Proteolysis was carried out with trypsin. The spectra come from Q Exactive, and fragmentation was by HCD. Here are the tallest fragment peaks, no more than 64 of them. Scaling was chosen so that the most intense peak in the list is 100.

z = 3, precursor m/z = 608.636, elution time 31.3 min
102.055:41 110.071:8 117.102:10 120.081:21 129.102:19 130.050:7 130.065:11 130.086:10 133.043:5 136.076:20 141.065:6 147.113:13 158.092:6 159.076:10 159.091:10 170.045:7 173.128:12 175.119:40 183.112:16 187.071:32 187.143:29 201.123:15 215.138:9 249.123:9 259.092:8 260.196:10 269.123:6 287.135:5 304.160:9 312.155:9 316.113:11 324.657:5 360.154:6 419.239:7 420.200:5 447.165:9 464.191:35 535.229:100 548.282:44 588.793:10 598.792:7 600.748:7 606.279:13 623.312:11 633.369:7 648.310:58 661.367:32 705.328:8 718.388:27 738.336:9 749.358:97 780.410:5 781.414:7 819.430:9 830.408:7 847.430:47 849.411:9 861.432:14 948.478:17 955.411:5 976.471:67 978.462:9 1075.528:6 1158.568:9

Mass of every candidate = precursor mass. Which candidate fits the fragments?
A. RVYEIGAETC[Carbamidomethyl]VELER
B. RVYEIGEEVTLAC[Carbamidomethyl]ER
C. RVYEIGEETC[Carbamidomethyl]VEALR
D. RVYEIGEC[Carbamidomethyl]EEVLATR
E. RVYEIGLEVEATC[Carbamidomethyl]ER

B (RVYEIGEEVTLAC[Carbamidomethyl]ER). How many b and y ions does each candidate match? 6 for A, 15 for B, 7 for C, 6 for D and 7 for E.

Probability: 0.99
Annotated peaks:
175.119	y1
304.160	y2
464.191	y3
535.229	y4
648.310	y5
324.657	y5(2+)
749.358	y6
419.239	b3
548.282	b4
661.367	b5
718.388	b6
847.430	b7
976.471	b8
1075.528	b9
588.793	b10(2+)
158.092	y1-17
287.135	y2-17
447.165	y3-17
120.081	b2-17(2+)
830.408	b7-17
1158.568	b10-18
633.369	a5
819.430	a7
948.478	a8
159.076	internal-GE-28
173.128	internal-VT-28
183.112	internal-VT-18
187.071	internal-GE
187.143	internal-TL-28
201.123	internal-VT
215.138	internal-TL
259.092	internal-EE
316.113	internal-GEE
102.055	E immonium
133.043	C(cam) immonium
136.076	Y immonium